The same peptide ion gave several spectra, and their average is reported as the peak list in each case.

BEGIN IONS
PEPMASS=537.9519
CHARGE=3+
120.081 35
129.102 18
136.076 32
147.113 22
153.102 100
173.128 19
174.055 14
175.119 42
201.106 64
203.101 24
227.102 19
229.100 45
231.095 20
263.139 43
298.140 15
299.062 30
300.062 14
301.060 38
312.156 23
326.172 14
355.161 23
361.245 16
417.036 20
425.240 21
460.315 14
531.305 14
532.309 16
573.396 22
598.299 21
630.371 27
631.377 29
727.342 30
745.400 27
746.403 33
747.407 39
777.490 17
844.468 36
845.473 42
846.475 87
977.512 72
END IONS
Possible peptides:
* PDVIIALGGGSPMDAAK | 0.60
* another sequence or form | 0.40
Fragment annotation: y1-H2O (129.10), y1 (147.11), b3 (312.16), b4 (425.24)

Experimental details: The sample originates from Escherichia coli. Dissociation method: HCD.